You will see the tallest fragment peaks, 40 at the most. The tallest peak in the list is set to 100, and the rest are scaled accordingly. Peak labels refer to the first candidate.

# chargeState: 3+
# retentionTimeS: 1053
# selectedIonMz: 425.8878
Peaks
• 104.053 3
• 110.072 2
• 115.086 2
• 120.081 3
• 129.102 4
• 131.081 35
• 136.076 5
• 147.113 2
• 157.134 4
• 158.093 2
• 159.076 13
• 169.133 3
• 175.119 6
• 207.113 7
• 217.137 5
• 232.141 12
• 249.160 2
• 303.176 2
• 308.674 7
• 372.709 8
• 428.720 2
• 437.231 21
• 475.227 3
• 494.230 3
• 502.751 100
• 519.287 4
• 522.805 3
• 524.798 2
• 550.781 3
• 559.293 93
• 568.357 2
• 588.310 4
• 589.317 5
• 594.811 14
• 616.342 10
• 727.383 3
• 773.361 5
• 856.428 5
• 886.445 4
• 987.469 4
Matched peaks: {"104.053": "immonium M", "131.081": "a2", "158.093": "y1-NH3", "159.076": "b2", "175.119": "y1", "232.141": "y2", "372.709": "y6^2+", "428.720": "y7-NH3^2+", "437.231": "y7^2+", "475.227": "y4", "502.751": "y8^2+", "550.781": "y9-NH3^2+", "559.293": "y9^2+", "588.310": "y5", "594.811": "y10^2+", "727.383": "y6-NH3", "856.428": "y7-NH3", "987.469": "y8-NH3"}
Suggested sequence: SAIMERINEGR
Chance of being right: 0.99
Alternative assignments: n/a
Modified residues: none
Calculated mass: 1274.6401 Da
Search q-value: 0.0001
Protein match: AMP-dependent synthetase and ligase (Amuc_1720, B2UMI2)

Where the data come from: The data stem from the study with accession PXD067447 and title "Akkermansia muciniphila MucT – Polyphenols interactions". Biological source: Akkermansia muciniphila ATCC BAA-835. Sample details: strain: MucT (ATCC BAA-835); material: cells; medium: basal medium; treatment: vehicle control; time: 12 h. Proteins were subjected to digestion with trypsin. Acquisition: HCD on Orbitrap Exploris 480.